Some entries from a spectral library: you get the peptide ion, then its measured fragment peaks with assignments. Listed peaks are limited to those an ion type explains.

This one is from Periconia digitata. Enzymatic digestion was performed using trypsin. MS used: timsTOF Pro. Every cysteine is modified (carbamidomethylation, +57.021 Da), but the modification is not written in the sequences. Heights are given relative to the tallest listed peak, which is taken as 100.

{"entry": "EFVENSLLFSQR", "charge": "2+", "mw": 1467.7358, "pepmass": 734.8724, "mz_array": [277.114, 358.171, 390.202, 537.275, 650.352, 688.305, 763.442, 850.464, 915.450, 964.521, 1093.568], "intensity_array": [32, 31, 30, 84, 100, 20, 41, 23, 19, 36, 22], "ann": ["b2", "b3-H2O", "y3", "y4", "y5", "b6-H2O", "y6", "y7", "b8-NH3", "y8", "y9"]}
Match confidence: 99%

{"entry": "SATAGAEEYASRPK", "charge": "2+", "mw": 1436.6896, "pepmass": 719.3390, "mz_array": [313.143, 370.164, 675.838, 699.290, 704.384, 710.338, 721.395, 833.397, 850.435, 979.488, 1033.500, 1038.425, 1050.522, 1107.537, 1178.559, 1279.644, 1437.680], "intensity_array": [2, 5, 2, 3, 2, 1, 2, 3, 1, 17, 2, 2, 8, 23, 5, 12, 100], "ann": ["b4-H2O", "b5-H2O", "y13++", "b8-H2O", "y6-NH3", "prec-H2O++", "y6", "y7-NH3", "y7", "y8", "y9-NH3", "b11", "y9", "y10", "y11", "y12", "prec"]}
Match confidence: 99%

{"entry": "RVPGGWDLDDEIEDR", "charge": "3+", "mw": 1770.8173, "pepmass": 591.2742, "mz_array": [256.173, 384.686, 410.247, 419.181, 467.268, 532.266, 585.612, 643.303, 644.782, 653.344, 661.304, 768.375, 776.339, 873.353, 881.459, 891.365, 1004.440, 1111.508, 1119.480, 1240.554], "intensity_array": [4, 5, 5, 12, 14, 20, 5, 15, 4, 15, 12, 100, 51, 7, 17, 91, 12, 6, 17, 4], "ann": ["b2", "b7++", "b4", "y3", "b5", "y4", "prec-NH3+++", "y5-H2O", "y10-NH3++", "b6", "y5", "b7", "y6", "y7-H2O", "b8", "y7", "y8", "b10", "y9", "b11"]}
Match confidence: 99%

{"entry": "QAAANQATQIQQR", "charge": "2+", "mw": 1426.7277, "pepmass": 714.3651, "mz_array": [414.203, 431.230, 544.319, 567.253, 638.281, 641.817, 655.338, 672.374, 739.332, 773.426, 844.458, 867.385, 884.404, 997.497, 1086.552, 1140.570, 1228.622, 1427.718], "intensity_array": [2, 6, 6, 5, 6, 1, 5, 9, 3, 11, 12, 1, 1, 2, 5, 2, 4, 100], "ann": ["y3-NH3", "y3", "y4", "b6-NH3", "b7-NH3", "y12-NH3++", "y5-NH3", "y5", "b8-NH3", "y6", "y7", "b9-NH3", "b9", "b10", "y9", "y10-NH3", "y11", "prec"]}
Match confidence: 99%

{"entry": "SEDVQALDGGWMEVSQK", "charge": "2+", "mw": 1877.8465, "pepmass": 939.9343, "mz_array": [315.165, 362.203, 403.178, 413.157, 431.171, 461.272, 541.227, 559.235, 590.315, 602.273, 612.261, 630.270, 715.356, 721.357, 743.350, 822.875, 858.377, 907.422, 964.447, 1021.480, 1136.501, 1249.579, 1320.614, 1448.674, 1878.849], "intensity_array": [2, 5, 2, 2, 7, 4, 3, 5, 6, 4, 4, 11, 2, 4, 11, 2, 5, 3, 4, 7, 19, 14, 9, 4, 100], "ann": ["int(VSQ)", "y3", "a4", "b4-H2O", "b4", "y4", "b5-H2O", "b5", "y5", "a6", "b6-H2O", "b6", "a7", "y6", "b7", "y15-H2O++", "b8", "y7", "y8", "y9", "y10", "y11", "y12", "y13", "prec"]}
Match confidence: 90%

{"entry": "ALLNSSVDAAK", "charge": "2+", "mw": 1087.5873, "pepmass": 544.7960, "mz_array": [289.182, 386.203, 404.210, 503.278, 590.310, 677.341, 773.374, 774.357, 791.384, 887.445, 904.468], "intensity_array": [1, 2, 4, 6, 17, 42, 4, 22, 100, 19, 78], "ann": ["y3", "y4-H2O", "y4", "y5", "y6", "y7", "y8-H2O", "y8-NH3", "y8", "y9-NH3", "y9"]}
Match confidence: 99%